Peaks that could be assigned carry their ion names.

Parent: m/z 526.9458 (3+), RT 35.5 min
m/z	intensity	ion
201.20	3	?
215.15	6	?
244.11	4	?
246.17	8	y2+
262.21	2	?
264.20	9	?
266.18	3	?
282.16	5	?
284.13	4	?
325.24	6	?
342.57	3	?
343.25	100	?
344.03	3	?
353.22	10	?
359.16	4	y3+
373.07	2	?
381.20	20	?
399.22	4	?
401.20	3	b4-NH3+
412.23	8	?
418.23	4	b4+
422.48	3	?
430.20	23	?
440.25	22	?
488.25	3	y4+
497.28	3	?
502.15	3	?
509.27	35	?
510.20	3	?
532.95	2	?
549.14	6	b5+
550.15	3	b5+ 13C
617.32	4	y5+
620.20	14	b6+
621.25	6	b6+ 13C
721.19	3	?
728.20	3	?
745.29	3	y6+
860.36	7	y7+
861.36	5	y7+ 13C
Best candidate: KAFAMAVDQEEIVK (99%)
Precursor error: +2.1 ppm | Bonds covered: 9 of 13 | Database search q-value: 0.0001 | Protein: Dipeptide-binding protein DppE (dppE, P26906) | Taxon: Bacillus subtilis | Precursor neutral mass: 1577.816 Da

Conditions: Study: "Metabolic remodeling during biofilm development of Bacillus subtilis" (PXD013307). The biological source of the sample is Bacillus subtilis subsp. subtilis NCIB 3610 = ATCC 6051 = DSM 10. Digestion: trypsin. How were the ions fragmented? By HCD. Fragment m/z values are accurate only to about 0.5.